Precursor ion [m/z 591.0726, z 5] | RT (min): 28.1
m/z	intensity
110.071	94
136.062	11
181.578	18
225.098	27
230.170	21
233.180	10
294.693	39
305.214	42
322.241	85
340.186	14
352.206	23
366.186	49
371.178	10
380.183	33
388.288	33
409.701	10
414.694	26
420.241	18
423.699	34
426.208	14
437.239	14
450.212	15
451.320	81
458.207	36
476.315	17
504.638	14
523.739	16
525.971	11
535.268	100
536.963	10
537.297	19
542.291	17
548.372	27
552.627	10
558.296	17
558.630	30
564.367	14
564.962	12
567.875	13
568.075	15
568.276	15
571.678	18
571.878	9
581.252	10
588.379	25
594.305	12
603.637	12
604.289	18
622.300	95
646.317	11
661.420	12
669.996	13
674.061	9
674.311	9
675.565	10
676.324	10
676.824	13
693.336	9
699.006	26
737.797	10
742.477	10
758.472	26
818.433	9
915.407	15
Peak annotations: 110.071 -> immonium H, 225.098 -> internal SH, 294.693 -> y2^2, 305.214 -> intact tag, 352.206 -> y3^2, 371.178 -> b4-H2O^2, 380.183 -> b4^2, 414.694 -> b5-H2O^2, 420.241 -> b1, 423.699 -> b5^2, 450.212 -> b6-H2O^2, 451.320 -> y1, 523.739 -> b7^2, 535.268 -> b2, 581.252 -> b8^2, 588.379 -> y2, 594.305 -> a3, 604.289 -> b3-H2O, 622.300 -> b3, 737.797 -> b11-H3PO4^2, 818.433 -> y4
ID: [+304.2071]-DDSHSAEDS[+79.9663]EDEK[+304.2071]DDHK[+304.2071] (75%); [+304.2071]-DDSHS[+79.9663]AEDSEDEK[+304.2071]DDHK[+304.2071] (20%)
Too few site-determining ions to place the modification firmly.
Protein: Nuclear ubiquitous casein and cyclin-dependent kinase substrate 1 (Nucks1, Q80XU3)
Protein positions: 71-87
Organism: Mus musculus

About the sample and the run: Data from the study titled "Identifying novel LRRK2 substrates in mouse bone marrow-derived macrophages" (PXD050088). Sampled organism(s): Mus musculus. The sample: material: bone marrow-derived macrophages. Digestion enzyme: trypsin. Mass spectrometer: Orbitrap Eclipse. Fragmentation method: HCD.